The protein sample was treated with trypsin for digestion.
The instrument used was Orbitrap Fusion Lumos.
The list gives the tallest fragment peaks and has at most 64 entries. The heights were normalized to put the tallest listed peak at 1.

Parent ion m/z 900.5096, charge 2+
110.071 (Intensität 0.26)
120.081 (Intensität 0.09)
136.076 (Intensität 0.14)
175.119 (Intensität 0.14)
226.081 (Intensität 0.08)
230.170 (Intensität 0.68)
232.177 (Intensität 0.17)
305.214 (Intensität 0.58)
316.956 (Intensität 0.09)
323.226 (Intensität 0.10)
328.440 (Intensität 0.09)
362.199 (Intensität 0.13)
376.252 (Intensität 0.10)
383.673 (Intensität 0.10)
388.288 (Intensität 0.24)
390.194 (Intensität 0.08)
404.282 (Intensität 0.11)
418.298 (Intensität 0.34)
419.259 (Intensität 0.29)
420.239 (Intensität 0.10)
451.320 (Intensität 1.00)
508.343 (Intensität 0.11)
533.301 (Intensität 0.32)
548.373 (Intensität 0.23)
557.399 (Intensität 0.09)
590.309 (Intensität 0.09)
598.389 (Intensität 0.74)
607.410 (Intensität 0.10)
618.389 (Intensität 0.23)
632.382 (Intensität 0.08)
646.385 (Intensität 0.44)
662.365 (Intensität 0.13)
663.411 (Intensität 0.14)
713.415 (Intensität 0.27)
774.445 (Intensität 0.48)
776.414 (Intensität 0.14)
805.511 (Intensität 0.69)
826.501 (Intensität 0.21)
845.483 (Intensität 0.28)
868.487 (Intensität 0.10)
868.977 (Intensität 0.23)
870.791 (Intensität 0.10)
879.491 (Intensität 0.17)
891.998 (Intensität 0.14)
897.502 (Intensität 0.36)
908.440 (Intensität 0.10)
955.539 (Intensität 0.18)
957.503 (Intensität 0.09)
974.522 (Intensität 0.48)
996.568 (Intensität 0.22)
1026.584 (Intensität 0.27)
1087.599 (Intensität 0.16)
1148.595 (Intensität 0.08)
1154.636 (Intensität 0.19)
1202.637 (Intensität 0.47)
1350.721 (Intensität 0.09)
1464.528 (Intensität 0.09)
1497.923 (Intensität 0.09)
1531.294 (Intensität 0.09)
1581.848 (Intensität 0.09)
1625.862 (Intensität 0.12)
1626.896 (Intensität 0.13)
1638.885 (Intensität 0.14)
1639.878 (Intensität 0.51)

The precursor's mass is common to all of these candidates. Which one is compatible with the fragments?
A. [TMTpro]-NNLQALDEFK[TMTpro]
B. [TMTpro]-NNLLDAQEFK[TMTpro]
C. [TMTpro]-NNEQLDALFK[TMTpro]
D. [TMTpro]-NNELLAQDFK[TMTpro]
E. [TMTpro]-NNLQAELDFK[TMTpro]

The answer is E.

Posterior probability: 99%
Fragment matches: 451.32 [y1] | 598.39 [y2] | 713.42 [y3] | 826.50 [y4] | 955.54 [y5] | 1026.58 [y6] | 1154.64 [y7] | 419.26 [b1] | 533.30 [b2] | 646.39 [b3] | 774.45 [b4] | 845.48 [b5] | 974.52 [b6] | 1087.60 [b7] | 1202.64 [b8] | 957.50 [b6-NH3] | 618.39 [a3] | 892.00 [precursor-NH3++] | 120.08 [imm. F] | 305.21 [cleaved tag]